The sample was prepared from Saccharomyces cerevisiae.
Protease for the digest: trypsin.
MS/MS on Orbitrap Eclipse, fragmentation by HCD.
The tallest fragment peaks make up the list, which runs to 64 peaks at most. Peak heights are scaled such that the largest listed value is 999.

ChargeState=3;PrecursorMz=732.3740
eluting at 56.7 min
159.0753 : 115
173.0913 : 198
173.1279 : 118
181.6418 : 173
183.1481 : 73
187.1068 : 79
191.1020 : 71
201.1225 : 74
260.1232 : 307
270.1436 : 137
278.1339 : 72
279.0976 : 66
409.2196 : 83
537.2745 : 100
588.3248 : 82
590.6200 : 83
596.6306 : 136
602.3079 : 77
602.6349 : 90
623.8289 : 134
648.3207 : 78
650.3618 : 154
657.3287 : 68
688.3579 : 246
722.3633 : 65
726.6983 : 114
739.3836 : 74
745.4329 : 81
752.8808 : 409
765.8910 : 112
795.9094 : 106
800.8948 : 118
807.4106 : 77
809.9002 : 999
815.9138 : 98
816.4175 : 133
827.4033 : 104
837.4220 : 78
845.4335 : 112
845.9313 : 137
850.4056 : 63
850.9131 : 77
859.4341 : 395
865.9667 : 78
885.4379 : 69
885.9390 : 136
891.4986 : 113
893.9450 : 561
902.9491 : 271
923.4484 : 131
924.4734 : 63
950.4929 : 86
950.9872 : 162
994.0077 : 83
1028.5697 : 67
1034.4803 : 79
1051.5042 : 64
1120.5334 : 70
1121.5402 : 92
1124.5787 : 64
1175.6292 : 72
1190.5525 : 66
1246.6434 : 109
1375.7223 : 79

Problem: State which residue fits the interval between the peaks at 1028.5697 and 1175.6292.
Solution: The peaks are 147.0595 apart, matching phenylalanine (F) with residue mass 147.0684.

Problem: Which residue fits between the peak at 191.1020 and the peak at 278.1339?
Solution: Observed difference: 87.0319. Matching residue: serine (S). Residue mass: 87.0320.

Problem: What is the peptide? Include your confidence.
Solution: ASIHQILQHFAEENVSISAT
Conf.: 99%
Also possible: none

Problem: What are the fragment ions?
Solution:
  809.9002 b14++
  893.9450 y16++
  752.8808 b13++
  859.4341 b15++
  260.1232 y3-H2O+
  902.9491 b16++
  688.3579 b12++
  173.0913 y2-H2O+
  950.9872 b17-NH3++
  650.3618 b6+
  885.9390 y16-NH3++ iso1
  623.8289 b11++
  173.1279 int(SI-CO)
  800.8948 b14-H2O++
  159.0753 b2+
  726.6983 precursor-NH3+++
  891.4986 b8+
  537.2745 b5+
  950.4929 b17-H2O++
  409.2196 b4+
  994.0077 b18-H2O++
  588.3248 b10++
  745.4329 b7-H2O+
  187.1068 int(VS)
  1375.7223 b12+
  850.9131 b15-NH3++
  201.1225 int(SI)
  1175.6292 b10+
  278.1339 y3+
  191.1020 y2+
  885.4379 y16-NH3++
  1028.5697 b9+

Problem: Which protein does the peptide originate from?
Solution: Vacuolar amino acid transporter 6 (AVT6, P40074), residues 295 to 314.

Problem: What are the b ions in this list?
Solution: b2, b4, b5, b6, b8, b9, b10, b11, b12, b13, b14, b15 and b16.

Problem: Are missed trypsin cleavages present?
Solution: No missed cleavages.